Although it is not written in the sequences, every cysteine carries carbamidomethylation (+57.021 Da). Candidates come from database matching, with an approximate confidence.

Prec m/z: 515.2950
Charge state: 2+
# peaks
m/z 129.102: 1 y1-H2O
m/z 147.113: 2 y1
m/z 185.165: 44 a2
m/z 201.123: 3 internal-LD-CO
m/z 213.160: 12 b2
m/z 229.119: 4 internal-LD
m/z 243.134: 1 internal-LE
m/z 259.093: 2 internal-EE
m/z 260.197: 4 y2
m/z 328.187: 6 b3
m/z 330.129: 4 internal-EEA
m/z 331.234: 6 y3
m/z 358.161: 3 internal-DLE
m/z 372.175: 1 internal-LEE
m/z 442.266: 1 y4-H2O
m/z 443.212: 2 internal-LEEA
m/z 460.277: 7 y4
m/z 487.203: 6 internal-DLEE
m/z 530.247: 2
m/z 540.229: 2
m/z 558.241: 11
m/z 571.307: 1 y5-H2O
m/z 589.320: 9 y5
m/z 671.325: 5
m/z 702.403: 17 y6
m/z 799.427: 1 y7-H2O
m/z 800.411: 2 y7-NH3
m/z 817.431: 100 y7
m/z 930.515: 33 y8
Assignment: VLDLEEAIK - tentative; else VLDLEEALK - tentative

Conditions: The study's record names Spodoptera frugiperda and Trichoplusia ni. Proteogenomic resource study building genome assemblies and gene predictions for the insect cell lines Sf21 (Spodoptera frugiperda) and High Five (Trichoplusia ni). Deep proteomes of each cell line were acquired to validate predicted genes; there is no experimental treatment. Recorded for this sample: strain: High Five; material: cells; extract: tryptic peptides, high pH reversed-phase prefractionated; method: MaxQuant Andromeda peak list, HCD FTMS. The sample was digested using trypsin. Multiply charged fragments may be listed at their singly charged m/z, since the data were charge-deconvoluted.